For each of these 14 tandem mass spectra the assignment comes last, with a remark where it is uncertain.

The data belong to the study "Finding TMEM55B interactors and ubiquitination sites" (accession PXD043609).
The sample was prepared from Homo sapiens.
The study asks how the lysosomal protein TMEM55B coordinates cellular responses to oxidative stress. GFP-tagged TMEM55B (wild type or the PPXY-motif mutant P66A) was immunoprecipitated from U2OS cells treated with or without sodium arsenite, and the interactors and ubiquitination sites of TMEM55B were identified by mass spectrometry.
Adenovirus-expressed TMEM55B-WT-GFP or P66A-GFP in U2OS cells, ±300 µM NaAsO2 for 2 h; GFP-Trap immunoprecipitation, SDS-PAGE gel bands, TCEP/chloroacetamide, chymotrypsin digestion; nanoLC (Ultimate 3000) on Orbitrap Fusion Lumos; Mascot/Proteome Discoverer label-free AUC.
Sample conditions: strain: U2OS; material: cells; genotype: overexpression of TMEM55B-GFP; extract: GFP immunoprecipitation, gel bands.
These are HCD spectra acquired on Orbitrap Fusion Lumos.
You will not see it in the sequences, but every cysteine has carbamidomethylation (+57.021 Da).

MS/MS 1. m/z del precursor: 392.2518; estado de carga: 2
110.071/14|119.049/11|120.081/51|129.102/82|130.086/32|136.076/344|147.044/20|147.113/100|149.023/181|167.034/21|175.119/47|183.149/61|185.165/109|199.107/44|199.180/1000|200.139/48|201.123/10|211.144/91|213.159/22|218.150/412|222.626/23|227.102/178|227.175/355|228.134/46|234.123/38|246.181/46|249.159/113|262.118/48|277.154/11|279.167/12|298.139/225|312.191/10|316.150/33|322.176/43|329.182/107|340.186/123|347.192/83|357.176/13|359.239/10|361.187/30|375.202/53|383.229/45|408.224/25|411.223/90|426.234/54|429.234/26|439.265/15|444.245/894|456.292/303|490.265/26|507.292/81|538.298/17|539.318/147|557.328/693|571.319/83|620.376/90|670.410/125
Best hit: LILPEAK
Assignment confidence: almost certain, 99%
Mass error: -1.5 ppm; Bond coverage: 6 of 6; Measured neutral mass: 782.489 Da
Identified fragments:
147.113  y1
218.150  y2
347.192  y3
444.245  y4
222.626  y4++
557.328  y5
279.167  y5++
670.410  y6
227.175  b2
129.102  y1-H2O
130.086  y1-NH3
200.139  y2-H2O
201.123  y2-NH3
329.182  y3-H2O
426.234  y4-H2O
539.318  y5-H2O
199.180  a2
183.149  int. LP-CO
199.107  int. PE-CO
211.144  int. LP
227.102  int. PE
298.139  int. PEA
322.176  int. LPE-H2O
340.186  int. LPE
411.223  int. LPEA

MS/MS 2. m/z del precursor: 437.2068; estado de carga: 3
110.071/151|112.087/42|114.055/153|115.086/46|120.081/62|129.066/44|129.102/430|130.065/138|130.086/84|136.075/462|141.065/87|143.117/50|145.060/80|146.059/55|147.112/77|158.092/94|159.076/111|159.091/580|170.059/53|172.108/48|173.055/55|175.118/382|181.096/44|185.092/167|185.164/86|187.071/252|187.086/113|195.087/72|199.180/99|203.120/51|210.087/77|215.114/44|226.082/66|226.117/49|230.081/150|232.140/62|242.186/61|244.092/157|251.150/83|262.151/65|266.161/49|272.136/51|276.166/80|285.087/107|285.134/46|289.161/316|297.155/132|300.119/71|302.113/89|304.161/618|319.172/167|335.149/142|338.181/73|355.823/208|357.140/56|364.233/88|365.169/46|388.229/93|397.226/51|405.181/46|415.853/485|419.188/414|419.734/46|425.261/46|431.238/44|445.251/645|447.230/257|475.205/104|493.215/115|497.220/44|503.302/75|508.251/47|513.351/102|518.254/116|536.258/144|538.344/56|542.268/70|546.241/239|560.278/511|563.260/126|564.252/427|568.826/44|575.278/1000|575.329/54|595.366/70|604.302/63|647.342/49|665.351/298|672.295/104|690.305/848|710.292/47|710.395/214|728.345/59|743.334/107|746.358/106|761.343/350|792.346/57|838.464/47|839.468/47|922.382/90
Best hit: HGPGGSAWDGVGGR
Assignment confidence: almost certain, 99%
Mass error: +2.0 ppm; Bond coverage: 9 of 13; Measured neutral mass: 1308.599 Da
Identified fragments:
175.118  y1
232.140  y2
289.161  y3
388.229  y4
445.251  y5
560.278  y6
746.358  y7
195.087  b2
493.215  b6
564.252  b7
922.382  b10
158.092  y1-NH3
215.114  y2-NH3
272.136  y3-NH3
542.268  y6-H2O
728.345  y7-H2O
365.169  y7-NH3++
475.205  b6-H2O
546.241  b7-H2O
536.258  a7
110.071  imm. H
112.087  imm. R-NH3
159.091  imm. W

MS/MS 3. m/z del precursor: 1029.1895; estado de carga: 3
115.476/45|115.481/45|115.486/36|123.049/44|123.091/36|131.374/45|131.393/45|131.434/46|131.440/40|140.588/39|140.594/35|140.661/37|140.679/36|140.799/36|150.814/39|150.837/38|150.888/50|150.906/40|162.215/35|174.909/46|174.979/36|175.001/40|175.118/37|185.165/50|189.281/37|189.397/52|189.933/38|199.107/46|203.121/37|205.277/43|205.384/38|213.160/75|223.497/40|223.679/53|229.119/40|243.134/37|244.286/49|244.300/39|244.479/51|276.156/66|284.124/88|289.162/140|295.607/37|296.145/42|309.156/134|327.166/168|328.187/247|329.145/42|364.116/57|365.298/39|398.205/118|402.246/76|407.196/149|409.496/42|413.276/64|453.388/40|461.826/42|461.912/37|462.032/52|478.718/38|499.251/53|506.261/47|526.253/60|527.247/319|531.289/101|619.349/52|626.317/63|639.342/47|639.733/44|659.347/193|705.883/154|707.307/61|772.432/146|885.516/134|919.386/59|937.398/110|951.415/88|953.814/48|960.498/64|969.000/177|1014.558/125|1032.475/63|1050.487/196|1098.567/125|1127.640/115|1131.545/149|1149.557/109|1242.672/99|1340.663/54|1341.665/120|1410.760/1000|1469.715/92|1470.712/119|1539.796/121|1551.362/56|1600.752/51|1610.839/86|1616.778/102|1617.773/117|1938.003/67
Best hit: VMSEM(ox)LTELVPTQAEPADLELLQELNR
Assignment confidence: about even, 55%
Other possibilities: VM(ox)SEMLTELVPTQAEPADLELLQELNR (about even, 45%)
Positional isomers that this scan does not fully resolve.
Measured neutral mass: 3084.547 Da
Identified fragments (first sequence):
175.118  y1
289.162  y2
402.246  y3
531.289  y4
659.347  y5
772.432  y6
885.516  y7
1014.558  y8
1127.640  y9
1242.672  y10
1410.760  y12
705.883  y12++
1539.796  y13
1610.839  y14
969.000  y17++
707.307  b6
937.398  b8
1050.487  b9
1149.557  b10
960.498  y17-NH3++
919.386  b8-H2O
1032.475  b9-H2O
1131.545  b10-H2O
203.121  a2
185.165  int. LV-CO
199.107  int. PT
213.160  int. LV
229.119  int. DL
243.134  int. EL
284.124  int. PAD
309.156  int. PTQ-H2O
327.166  int. PTQ
329.145  int. QAE
364.116  int. SEM(ox)
398.205  int. PTQA
526.253  int. PADLE
527.247  int. PTQAE

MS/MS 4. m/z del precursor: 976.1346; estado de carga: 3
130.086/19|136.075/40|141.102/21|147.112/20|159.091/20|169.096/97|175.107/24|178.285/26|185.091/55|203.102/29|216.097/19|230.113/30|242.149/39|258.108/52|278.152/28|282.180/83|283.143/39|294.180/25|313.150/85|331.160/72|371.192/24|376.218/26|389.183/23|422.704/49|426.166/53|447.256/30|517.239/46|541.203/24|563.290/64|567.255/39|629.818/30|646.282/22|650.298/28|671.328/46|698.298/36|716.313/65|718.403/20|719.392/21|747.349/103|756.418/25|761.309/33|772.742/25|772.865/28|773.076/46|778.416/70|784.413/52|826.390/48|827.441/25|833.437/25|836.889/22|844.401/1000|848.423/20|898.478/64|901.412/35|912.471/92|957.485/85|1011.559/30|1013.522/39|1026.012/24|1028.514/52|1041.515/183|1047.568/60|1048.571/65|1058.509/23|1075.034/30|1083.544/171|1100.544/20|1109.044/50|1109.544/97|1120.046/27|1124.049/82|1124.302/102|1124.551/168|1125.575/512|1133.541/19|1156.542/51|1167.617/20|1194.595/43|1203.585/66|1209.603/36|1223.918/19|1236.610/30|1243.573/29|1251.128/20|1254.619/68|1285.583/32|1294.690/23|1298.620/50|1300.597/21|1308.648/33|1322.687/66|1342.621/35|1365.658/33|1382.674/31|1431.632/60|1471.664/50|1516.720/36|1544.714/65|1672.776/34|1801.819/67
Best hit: TTQWEDPRTQGMIQEPALPPGWEMK
Assignment confidence: almost certain, 99%
Mass error: +1.0 ppm; Bond coverage: 18 of 24; Measured neutral mass: 2925.382 Da
Identified fragments:
147.112  y1
278.152  y2
650.298  y5
747.349  y6
844.401  y7
422.704  y7++
957.485  y8
1028.514  y9
1125.575  y10
563.290  y10++
1254.619  y11
1382.674  y12
1083.544  y19++
1298.620  y22++
203.102  b2
331.160  b3
517.239  b4
646.282  b5
761.309  b6
1243.573  b10
1300.597  b11
1431.632  b12
716.313  b12++
1544.714  b13
772.865  b13++
1672.776  b14
836.889  b14++
1801.819  b15
901.412  b15++
130.086  y1-NH3
389.183  y3-H2O
826.390  y7-H2O
1236.610  y11-H2O
1365.658  y12-NH3
1026.012  y18-H2O++
1075.034  y19-NH3++
185.091  b2-H2O
313.150  b3-H2O
175.107  a2
1516.720  a13
141.102  int. PA-CO
169.096  int. PA
230.113  int. TQ
242.149  int. IQ
258.108  int. QE
282.180  int. PAL
371.192  int. IQE
567.255  int. PPGWE
671.328  int. PRTQGM
698.298  int. PPGWEM
159.091  imm. W

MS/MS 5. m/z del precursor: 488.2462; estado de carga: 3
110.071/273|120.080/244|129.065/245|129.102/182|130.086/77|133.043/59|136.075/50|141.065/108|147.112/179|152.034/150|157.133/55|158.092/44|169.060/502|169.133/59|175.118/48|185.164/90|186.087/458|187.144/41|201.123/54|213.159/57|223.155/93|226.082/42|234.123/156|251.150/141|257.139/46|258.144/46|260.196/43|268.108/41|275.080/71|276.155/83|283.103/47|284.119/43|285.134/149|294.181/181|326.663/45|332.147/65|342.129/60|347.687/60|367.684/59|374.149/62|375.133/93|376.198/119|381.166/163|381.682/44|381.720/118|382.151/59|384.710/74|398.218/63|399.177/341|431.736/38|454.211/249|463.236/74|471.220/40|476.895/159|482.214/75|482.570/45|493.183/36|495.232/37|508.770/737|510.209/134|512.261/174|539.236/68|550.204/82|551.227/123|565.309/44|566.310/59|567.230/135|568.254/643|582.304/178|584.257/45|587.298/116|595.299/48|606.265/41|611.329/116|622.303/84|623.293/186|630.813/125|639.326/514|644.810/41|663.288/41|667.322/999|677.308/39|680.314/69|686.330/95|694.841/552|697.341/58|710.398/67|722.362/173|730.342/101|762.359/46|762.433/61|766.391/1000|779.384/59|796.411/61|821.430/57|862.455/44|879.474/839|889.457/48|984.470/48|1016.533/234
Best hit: GQNFHLVVNCFK
Assignment confidence: almost certain, 99%
Mass error: -1.3 ppm; Bond coverage: 10 of 11; Measured neutral mass: 1461.717 Da
Identified fragments:
147.112  y1
294.181  y2
454.211  y3
568.254  y4
667.322  y5
766.391  y6
879.474  y7
1016.533  y8
508.770  y8++
582.304  y9++
639.326  y10++
186.087  b2
584.257  b5
697.341  b6
796.411  b7
129.102  y1-H2O
130.086  y1-NH3
551.227  y4-NH3
862.455  y7-NH3
630.813  y10-NH3++
694.841  y11-NH3++
169.060  b2-NH3
283.103  b3-NH3
567.230  b5-NH3
284.119  b5-NH3++
680.314  b6-NH3
779.384  b7-NH3
158.092  a2
482.570  precursor-NH3+++
185.164  int. LV-CO
213.159  int. LV
223.155  int. HL-CO
251.150  int. HL
257.139  int. FH-CO
275.080  int. NC
285.134  int. FH
374.149  int. VNC
398.218  int. FHL
399.177  int. NFH
512.261  int. NFHL
110.071  imm. H
120.080  imm. F
133.043  imm. C(cam)

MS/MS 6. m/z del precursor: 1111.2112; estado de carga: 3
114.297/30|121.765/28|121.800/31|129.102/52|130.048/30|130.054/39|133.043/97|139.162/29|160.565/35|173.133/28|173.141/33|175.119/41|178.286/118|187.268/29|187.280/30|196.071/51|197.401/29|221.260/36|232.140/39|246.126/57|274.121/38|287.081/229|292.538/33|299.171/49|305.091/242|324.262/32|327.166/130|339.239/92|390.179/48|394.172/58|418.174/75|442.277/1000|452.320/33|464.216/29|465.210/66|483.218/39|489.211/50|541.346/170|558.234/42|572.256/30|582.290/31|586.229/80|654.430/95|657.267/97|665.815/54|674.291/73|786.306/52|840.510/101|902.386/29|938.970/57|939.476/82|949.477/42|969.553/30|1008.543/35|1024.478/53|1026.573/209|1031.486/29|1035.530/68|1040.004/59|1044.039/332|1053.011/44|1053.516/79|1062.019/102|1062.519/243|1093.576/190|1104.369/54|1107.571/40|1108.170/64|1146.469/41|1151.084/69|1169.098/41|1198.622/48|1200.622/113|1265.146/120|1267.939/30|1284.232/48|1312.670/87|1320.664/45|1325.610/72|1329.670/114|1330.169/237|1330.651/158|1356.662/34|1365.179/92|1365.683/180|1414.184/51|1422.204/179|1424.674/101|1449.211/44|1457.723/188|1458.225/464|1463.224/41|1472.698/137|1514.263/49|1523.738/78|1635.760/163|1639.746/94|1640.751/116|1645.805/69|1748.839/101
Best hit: GSCIANAEEVDVPIKLYCNGDGEWLVPIGR
Assignment confidence: almost certain, 99%
Mass error: +3.1 ppm; Bond coverage: 24 of 29; Measured neutral mass: 3330.612 Da
Identified fragments:
175.119  y1
232.140  y2
442.277  y4
541.346  y5
654.430  y6
840.510  y7
969.553  y8
1026.573  y9
1198.622  y11
1312.670  y12
1472.698  y13
1635.760  y14
1748.839  y15
938.970  y16++
1044.039  y18++
1093.576  y19++
1151.084  y20++
1200.622  y21++
1265.146  y22++
1329.670  y23++
1365.179  y24++
1422.204  y25++
1457.723  y26++
1514.263  y27++
305.091  b3
418.174  b4
489.211  b5
674.291  b7
1146.469  b11
1035.530  y18-NH3++
1320.664  y23-H2O++
1356.662  y24-NH3++
1449.211  y26-NH3++
287.081  b3-H2O
586.229  b6-NH3
657.267  b7-NH3
786.306  b8-NH3
390.179  a4
246.126  int. CI-CO
274.121  int. CI
299.171  int. IAN
339.239  int. PIK
452.320  int. PIKL
133.043  imm. C(cam)
939.476  y16++ M+1
1330.169  y23++ M+1
1365.683  y24++ M+1
1458.225  y26++ M+1

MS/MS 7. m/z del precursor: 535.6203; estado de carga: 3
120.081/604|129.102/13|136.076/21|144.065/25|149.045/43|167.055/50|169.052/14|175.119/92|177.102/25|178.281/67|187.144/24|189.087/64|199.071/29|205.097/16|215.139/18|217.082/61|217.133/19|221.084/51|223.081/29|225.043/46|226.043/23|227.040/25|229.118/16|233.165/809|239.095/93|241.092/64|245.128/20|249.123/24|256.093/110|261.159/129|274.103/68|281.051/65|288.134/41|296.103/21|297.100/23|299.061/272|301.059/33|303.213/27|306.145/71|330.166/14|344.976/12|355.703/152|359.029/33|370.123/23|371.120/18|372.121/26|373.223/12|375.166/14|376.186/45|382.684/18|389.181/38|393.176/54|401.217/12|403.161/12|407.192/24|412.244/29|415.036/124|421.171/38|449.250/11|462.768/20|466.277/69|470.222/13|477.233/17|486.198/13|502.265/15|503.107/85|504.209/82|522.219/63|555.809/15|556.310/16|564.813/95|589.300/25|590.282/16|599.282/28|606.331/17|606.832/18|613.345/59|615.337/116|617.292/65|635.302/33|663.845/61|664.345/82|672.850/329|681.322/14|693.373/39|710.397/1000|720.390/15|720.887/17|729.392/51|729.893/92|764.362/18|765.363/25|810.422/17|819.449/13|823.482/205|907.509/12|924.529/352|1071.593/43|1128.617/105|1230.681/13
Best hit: FIDTGFTLPFYKR
Assignment confidence: almost certain, 99%
Mass error: -0.5 ppm; Bond coverage: 12 of 12; Measured neutral mass: 1603.839 Da
Identified fragments:
175.119  y1
303.213  y2
466.277  y3
613.345  y4
710.397  y5
355.703  y5++
823.482  y6
412.244  y6++
924.529  y7
462.768  y7++
1071.593  y8
1128.617  y9
564.813  y9++
615.337  y10++
672.850  y11++
729.392  y12++
261.159  b2
376.186  b3
477.233  b4
681.322  b6
449.250  y3-NH3
693.373  y5-NH3
907.509  y7-NH3
555.809  y9-H2O++
606.331  y10-H2O++
663.845  y11-H2O++
720.390  y12-H2O++
764.362  b7-H2O
233.165  a2
177.102  int. GF-CO
187.144  int. TL-CO
189.087  int. DT-CO
199.071  int. DT-H2O
205.097  int. GF
215.139  int. TL
217.082  int. DT
217.133  int. PF-CO
229.118  int. ID
245.128  int. PF
249.123  int. FT
256.093  int. DTG-H2O
274.103  int. DTG
288.134  int. TGF-H2O
306.145  int. TGF
330.166  int. IDT
407.192  int. TGFT
421.171  int. DTGF
120.081  imm. F
136.076  imm. Y
556.310  y9-H2O++ M+1
606.832  y10-H2O++ M+1
664.345  y11-H2O++ M+1
720.887  y12-H2O++ M+1

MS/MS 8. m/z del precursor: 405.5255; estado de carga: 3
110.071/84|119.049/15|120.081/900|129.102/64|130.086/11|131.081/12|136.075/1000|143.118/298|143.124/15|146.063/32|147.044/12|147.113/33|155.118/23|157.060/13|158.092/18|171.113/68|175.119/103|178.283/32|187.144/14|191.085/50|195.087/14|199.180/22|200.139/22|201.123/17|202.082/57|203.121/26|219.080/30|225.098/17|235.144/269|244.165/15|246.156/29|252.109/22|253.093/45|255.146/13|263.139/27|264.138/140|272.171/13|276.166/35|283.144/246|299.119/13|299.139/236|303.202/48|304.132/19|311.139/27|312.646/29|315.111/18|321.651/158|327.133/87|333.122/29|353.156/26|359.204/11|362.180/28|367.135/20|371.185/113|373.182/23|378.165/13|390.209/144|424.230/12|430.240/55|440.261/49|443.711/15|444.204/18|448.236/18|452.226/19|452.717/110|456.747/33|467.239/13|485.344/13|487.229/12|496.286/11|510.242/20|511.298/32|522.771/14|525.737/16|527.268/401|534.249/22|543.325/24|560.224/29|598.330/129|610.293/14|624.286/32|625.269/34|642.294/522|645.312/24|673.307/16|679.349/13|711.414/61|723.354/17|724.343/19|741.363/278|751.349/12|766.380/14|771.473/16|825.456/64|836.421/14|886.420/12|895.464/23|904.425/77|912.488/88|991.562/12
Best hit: FYYVDHNTR
Assignment confidence: almost certain, 99%
Mass error: +2.5 ppm; Bond coverage: 8 of 8; Measured neutral mass: 1213.555 Da
Identified fragments:
175.119  y1
276.166  y2
390.209  y3
527.268  y4
264.138  y4++
642.294  y5
321.651  y5++
741.363  y6
371.185  y6++
904.425  y7
452.717  y7++
534.249  y8++
311.139  b2
158.092  y1-NH3
373.182  y3-NH3
510.242  y4-NH3
624.286  y5-H2O
625.269  y5-NH3
312.646  y5-H2O++
723.354  y6-H2O
724.343  y6-NH3
362.180  y6-H2O++
886.420  y7-H2O
443.711  y7-H2O++
444.204  y7-NH3++
525.737  y8-NH3++
283.144  a2
225.098  int. DH-CO
235.144  int. YV-CO
252.109  int. HN
253.093  int. DH
263.139  int. YV
299.139  int. YY-CO
327.133  int. YY
353.156  int. HNT
367.135  int. DHN
378.165  int. YVD
110.071  imm. H
120.081  imm. F
136.075  imm. Y

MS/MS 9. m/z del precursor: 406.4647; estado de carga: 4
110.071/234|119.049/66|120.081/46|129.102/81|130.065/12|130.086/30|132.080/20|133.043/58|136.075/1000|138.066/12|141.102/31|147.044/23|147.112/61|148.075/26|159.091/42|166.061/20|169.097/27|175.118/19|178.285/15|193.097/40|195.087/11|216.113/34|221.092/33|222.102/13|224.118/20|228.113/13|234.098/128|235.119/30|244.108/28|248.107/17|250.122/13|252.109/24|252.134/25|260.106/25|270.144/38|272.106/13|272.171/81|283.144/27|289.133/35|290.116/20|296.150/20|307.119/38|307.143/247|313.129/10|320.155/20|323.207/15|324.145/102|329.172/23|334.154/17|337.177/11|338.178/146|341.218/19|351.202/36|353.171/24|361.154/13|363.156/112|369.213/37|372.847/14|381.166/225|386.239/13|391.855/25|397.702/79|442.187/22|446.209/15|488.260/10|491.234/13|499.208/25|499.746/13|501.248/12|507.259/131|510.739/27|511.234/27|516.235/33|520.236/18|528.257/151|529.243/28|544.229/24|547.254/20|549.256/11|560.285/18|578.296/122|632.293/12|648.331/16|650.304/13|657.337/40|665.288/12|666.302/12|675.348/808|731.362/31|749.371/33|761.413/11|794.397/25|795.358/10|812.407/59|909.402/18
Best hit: SEKEQFLLKDTER
Assignment confidence: highly likely, 90%
Mass error: -0.9 ppm; Bond coverage: 4 of 12; Measured neutral mass: 1621.830 Da
Identified fragments:
175.118  y1
520.236  y4
648.331  y5
761.413  y6
488.260  b8++
252.109  y4-NH3++
120.081  imm. F

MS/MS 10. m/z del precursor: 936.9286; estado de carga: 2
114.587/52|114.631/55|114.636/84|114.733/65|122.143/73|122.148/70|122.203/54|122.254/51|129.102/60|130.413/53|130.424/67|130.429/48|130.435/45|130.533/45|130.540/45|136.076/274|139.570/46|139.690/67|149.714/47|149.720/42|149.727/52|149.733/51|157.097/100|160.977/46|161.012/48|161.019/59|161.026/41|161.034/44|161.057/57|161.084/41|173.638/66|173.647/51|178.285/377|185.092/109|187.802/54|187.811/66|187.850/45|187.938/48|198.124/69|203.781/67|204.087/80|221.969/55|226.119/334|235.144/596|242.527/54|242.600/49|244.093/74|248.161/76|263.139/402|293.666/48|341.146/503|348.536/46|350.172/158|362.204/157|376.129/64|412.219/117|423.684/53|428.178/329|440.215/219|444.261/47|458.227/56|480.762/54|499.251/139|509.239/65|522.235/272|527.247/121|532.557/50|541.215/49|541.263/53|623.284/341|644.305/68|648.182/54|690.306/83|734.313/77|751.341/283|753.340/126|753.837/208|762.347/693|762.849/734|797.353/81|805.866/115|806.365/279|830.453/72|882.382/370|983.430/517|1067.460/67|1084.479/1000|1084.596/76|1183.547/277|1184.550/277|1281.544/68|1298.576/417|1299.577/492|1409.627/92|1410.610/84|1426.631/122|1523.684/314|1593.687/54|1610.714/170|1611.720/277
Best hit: YVSPQDVTTMQTCNTK
Assignment confidence: almost certain, 99%
Mass error: +1.8 ppm; Bond coverage: 13 of 15; Measured neutral mass: 1871.843 Da
Identified fragments:
248.161  y2
362.204  y3
522.235  y4
623.284  y5
751.341  y6
882.382  y7
983.430  y8
1084.479  y9
1183.547  y10
1298.576  y11
1426.631  y12
1523.684  y13
762.347  y13++
1610.714  y14
805.866  y14++
263.139  b2
350.172  b3
690.306  b6
129.102  y1-H2O
734.313  y6-NH3
1067.460  y9-NH3
1281.544  y11-NH3
753.340  y13-H2O++
753.837  y13-NH3++
1593.687  y14-NH3
797.353  y14-NH3++
235.144  a2
157.097  int. SP-CO
185.092  int. SP
198.124  int. PQ-CO
226.119  int. PQ
244.093  int. QD
341.146  int. PQD
376.129  int. TCN
412.219  int. VSPQ
428.178  int. SPQD
440.215  int. PQDV
541.263  int. PQDVT
136.076  imm. Y
762.849  y13++ M+1
1184.550  y10 M+1
1299.577  y11 M+1
1611.720  y14 M+1

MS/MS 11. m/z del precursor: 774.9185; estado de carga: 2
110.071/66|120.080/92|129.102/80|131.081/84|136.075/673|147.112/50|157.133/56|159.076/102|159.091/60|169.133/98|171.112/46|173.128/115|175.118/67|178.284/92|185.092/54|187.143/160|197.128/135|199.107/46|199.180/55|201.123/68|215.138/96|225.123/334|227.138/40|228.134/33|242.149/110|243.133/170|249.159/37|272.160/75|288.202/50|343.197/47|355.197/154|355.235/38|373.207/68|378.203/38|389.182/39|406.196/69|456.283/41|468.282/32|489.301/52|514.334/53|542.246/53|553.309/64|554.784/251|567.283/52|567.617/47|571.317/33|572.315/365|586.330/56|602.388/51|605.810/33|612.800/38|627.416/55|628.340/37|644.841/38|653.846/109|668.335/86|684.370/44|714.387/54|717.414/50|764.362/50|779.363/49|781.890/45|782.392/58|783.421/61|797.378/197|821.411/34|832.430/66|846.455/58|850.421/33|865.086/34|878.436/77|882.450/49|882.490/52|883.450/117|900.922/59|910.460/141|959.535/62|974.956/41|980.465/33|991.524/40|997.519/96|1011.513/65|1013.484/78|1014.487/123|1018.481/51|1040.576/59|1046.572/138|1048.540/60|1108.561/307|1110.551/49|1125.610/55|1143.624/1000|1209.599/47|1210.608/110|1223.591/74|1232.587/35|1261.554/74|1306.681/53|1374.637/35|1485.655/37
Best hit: (ac)-SLYPSLEDLKVDK
Assignment confidence: highly likely, 90%
Mass error: +9.1 ppm; Bond coverage: 9 of 12; Measured neutral mass: 1547.822 Da
Identified fragments:
147.112  y1
489.301  y4
602.388  y5
717.414  y6
846.455  y7
959.535  y8
1046.572  y9
1143.624  y10
572.315  y10++
1306.681  y11
653.846  y11++
243.133  b2
406.196  b3
129.102  y1-H2O
343.197  y3-H2O
1125.610  y10-H2O
644.841  y11-H2O++
225.123  b2-H2O
215.138  a2
378.203  a3
456.283  int. DLKV
542.246  int. PSLED
136.075  imm. Y

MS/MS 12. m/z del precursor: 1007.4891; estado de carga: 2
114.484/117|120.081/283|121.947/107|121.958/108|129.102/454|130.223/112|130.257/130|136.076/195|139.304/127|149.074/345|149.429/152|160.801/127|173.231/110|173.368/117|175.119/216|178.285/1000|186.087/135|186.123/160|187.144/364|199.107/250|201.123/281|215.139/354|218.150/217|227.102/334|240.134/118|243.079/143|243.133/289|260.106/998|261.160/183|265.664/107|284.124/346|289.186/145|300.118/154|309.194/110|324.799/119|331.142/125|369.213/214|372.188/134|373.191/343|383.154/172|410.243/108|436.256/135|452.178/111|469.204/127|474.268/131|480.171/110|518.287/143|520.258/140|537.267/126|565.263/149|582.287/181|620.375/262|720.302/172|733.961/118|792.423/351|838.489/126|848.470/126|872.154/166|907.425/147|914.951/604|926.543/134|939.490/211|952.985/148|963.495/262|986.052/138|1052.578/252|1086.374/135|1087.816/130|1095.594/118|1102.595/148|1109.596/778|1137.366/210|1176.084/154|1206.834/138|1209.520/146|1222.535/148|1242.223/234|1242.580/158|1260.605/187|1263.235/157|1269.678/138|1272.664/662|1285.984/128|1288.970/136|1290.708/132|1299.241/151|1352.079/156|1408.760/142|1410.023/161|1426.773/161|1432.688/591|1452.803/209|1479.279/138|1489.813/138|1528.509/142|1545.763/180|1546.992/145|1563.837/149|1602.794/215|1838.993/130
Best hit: ANPEGLCYGLFGDLAFAAK
Assignment confidence: almost certain, 99%
Mass error: -1.5 ppm; Bond coverage: 13 of 18; Measured neutral mass: 2012.964 Da
Identified fragments:
218.150  y2
289.186  y3
436.256  y4
620.375  y6
792.423  y8
939.490  y9
1052.578  y10
1109.596  y11
1272.664  y12
1432.688  y13
1545.763  y14
1602.794  y15
914.951  y17++
186.087  b2
469.204  b5
582.287  b6
129.102  y1-H2O
201.123  y2-NH3
452.178  b5-NH3
565.263  b6-NH3
284.124  int. PEG
331.142  int. GLC
720.302  int. PEGLCY
120.081  imm. F
136.076  imm. Y

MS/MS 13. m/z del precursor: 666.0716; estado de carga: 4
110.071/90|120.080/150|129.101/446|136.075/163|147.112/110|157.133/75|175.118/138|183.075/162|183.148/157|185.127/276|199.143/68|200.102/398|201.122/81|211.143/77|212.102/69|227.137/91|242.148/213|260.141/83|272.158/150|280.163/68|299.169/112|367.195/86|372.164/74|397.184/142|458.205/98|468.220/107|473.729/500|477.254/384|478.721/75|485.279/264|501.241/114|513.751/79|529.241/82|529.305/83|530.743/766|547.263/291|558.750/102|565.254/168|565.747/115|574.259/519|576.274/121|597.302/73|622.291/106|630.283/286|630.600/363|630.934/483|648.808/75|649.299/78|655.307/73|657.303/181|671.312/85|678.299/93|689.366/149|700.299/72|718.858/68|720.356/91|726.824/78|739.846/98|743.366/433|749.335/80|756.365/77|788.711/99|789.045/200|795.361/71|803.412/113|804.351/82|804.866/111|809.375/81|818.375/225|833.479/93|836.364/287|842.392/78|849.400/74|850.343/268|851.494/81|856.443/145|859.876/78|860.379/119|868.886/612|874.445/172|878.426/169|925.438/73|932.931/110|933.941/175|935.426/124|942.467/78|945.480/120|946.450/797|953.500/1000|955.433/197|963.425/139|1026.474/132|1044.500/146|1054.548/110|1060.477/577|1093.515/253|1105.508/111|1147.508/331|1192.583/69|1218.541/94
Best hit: AQVYNKQDYDLMVFPESDSQKR
Assignment confidence: highly likely, 90%
Mass error: +1.2 ppm; Bond coverage: 10 of 21; Measured neutral mass: 2660.257 Da
Identified fragments:
175.118  y1
720.356  y6
849.400  y7
946.450  y8
473.729  y8++
1093.515  y9
547.263  y9++
1192.583  y10
718.858  y12++
200.102  b2
299.169  b3
576.274  b5
183.075  b2-NH3
726.824  b12-NH3++
120.080  imm. F
136.075  imm. Y

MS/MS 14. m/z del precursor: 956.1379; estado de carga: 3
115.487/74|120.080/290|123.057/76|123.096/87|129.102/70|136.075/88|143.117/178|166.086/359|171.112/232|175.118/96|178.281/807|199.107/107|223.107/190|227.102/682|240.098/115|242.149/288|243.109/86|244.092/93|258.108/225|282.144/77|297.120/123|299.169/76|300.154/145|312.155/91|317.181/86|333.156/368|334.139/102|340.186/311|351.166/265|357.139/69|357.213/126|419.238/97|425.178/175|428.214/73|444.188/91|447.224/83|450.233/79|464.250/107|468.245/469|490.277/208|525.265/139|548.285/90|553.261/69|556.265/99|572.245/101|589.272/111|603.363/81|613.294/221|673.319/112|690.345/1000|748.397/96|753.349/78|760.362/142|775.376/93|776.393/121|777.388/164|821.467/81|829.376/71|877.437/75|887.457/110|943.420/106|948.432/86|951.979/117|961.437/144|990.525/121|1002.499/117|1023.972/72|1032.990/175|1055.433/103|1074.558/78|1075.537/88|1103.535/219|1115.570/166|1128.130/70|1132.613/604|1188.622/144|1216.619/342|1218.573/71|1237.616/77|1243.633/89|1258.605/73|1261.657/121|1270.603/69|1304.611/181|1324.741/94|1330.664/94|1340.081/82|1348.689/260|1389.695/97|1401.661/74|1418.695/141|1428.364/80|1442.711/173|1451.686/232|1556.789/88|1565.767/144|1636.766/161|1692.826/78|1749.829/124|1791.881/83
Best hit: AVEQGGAFSNPETLDLYRDIPELQGF
Assignment confidence: almost certain, 99%
Mass error: +3.4 ppm; Bond coverage: 14 of 25; Measured neutral mass: 2865.392 Da
Identified fragments:
166.086  y1
223.107  y2
351.166  y3
464.250  y4
690.345  y6
1074.558  y9
1237.616  y10
171.112  b2
300.154  b3
428.214  b4
613.294  b7
760.362  b8
961.437  b10
1401.661  b14
1258.605  b23++
333.156  y3-H2O
334.139  y3-NH3
447.224  y4-NH3
673.319  y6-NH3
1791.881  y15-NH3
282.144  b3-H2O
829.376  b9-H2O
943.420  b10-H2O
1023.972  b19-NH3++
143.117  a2
243.109  int. QGG
299.169  int. LQG
340.186  int. IPE
468.245  int. PELQ
525.265  int. PELQG
548.285  int. DLYR
120.080  imm. F
136.075  imm. Y